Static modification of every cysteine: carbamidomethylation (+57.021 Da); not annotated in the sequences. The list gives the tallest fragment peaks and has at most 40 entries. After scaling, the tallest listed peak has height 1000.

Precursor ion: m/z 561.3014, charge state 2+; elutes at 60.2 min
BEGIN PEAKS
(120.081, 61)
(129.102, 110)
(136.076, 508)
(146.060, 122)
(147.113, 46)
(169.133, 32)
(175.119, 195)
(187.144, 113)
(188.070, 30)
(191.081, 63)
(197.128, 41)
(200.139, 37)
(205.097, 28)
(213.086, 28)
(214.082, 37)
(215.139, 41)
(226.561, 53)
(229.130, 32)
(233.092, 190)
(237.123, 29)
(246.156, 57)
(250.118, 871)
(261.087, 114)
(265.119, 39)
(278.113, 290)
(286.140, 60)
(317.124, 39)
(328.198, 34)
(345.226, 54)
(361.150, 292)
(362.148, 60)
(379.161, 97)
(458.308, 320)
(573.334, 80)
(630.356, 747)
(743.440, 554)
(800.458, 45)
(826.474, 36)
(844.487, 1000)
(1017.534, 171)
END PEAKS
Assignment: NYTIGDIVAR, 99%
Mass error: +0.5 ppm
Share of listed intensity explained: 83%
Backbone bonds with an ion: 8 of 9
Protein: Leucine--tRNA ligase (leuS, H9U9L7)
Location: 54-63
Peak assignments:
BEGIN PEAKS
(120.081, 61) <none>
(129.102, 110) <none>
(136.076, 508) <immonium Y>
(146.060, 122) <none>
(147.113, 46) <none>
(169.133, 32) <none>
(175.119, 195) <y1>
(187.144, 113) <int. TI-CO>
(188.070, 30) <none>
(191.081, 63) <none>
(197.128, 41) <int. TI-H2O>
(200.139, 37) <none>
(205.097, 28) <none>
(213.086, 28) <none>
(214.082, 37) <none>
(215.139, 41) <int. TI>
(226.561, 53) <none>
(229.130, 32) <y2-NH3>
(233.092, 190) <none>
(237.123, 29) <int. YT-CO>
(246.156, 57) <y2>
(250.118, 871) <a2>
(261.087, 114) <b2-NH3>
(265.119, 39) <int. YT>
(278.113, 290) <b2>
(286.140, 60) <int. IGD>
(317.124, 39) <none>
(328.198, 34) <y3-NH3>
(345.226, 54) <y3>
(361.150, 292) <b3-H2O>
(362.148, 60) <none>
(379.161, 97) <b3>
(458.308, 320) <y4>
(573.334, 80) <y5>
(630.356, 747) <y6>
(743.440, 554) <y7>
(800.458, 45) <none>
(826.474, 36) <y8-H2O>
(844.487, 1000) <y8>
(1017.534, 171) <none>
END PEAKS

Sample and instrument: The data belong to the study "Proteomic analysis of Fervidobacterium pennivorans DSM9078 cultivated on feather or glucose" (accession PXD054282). Species of origin: Fervidobacterium pennivorans DSM 9078. Sample conditions: strain: DSM 9078; genome: CP003260. The digestion used trypsin. Source instrument: Orbitrap Exploris 480.